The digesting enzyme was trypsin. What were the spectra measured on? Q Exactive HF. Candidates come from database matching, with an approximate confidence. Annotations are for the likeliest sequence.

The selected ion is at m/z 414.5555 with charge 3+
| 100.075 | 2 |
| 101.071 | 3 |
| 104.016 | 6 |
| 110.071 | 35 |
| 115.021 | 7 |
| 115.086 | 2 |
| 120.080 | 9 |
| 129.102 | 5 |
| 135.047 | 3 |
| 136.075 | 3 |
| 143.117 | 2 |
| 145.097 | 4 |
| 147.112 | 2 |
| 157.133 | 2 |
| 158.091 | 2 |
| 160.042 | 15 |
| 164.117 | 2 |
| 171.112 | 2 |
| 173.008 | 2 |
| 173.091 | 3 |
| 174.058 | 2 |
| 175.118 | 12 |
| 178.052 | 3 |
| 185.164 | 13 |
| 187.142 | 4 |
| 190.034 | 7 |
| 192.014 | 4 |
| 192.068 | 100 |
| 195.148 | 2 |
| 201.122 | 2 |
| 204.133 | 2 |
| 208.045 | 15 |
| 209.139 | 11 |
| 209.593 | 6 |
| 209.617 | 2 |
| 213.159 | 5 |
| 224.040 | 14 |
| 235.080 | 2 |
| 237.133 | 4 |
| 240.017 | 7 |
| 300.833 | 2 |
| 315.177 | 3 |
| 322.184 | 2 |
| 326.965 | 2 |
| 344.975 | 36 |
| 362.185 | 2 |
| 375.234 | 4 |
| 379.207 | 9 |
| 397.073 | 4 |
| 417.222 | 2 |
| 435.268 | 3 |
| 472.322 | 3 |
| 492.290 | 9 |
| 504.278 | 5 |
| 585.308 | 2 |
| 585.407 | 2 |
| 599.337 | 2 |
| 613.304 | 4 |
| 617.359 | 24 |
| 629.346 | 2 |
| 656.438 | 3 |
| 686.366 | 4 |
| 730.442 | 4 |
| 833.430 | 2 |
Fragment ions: y1 (175.118); y3 (379.207); y4 (492.290); y5 (629.346); y5++ (315.177); y6 (686.366); y7 (833.430); y7++ (417.222); b2 (237.133); b6 (613.304); y1-NH3 (158.091); a2 (209.139); a6 (585.308); immonium H (110.071); immonium F (120.080)
Candidate sequences:
#1 HVATFGHLFGR: 99%
Chemical formula: C58H84N18O13 | Calculated monoisotopic mass: 1240.6465 Da | Precursor mass error: -1.5 ppm | Backbone bonds with an ion: 7 of 10 | Order taken from the database: H1-V2, A3-T4, F9-G10